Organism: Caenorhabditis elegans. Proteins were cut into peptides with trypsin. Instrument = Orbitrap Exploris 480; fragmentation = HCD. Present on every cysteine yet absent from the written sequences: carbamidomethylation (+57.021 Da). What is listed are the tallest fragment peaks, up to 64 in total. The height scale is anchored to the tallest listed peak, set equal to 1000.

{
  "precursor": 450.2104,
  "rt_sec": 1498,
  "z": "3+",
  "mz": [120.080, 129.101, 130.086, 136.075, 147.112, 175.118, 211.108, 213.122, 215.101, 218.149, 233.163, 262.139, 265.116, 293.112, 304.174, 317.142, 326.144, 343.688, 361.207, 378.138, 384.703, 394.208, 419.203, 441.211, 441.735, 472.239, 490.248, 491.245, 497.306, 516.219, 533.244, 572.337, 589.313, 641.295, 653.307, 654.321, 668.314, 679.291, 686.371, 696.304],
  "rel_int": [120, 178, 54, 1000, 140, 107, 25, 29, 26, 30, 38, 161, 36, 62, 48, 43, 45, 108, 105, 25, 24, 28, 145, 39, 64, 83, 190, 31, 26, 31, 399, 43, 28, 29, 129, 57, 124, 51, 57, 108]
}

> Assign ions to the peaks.
147.11 (y1) | 262.14 (y2) | 361.21 (y3) | 490.25 (y4) | 653.31 (y5) | 304.17 (b2) | 419.20 (b3) | 533.24 (b4) | 696.30 (b5) | 129.10 (y1-H2O) | 130.09 (y1-NH3) | 472.24 (y4-H2O) | 516.22 (b4-NH3) | 668.31 (a5) | 215.10 (VD internal) | 265.12 (YE-CO internal) | 293.11 (YE internal) | 120.08 (F immonium) | 136.08 (Y immonium)

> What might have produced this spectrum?
RFDNYYEVDK
Match probability: 99%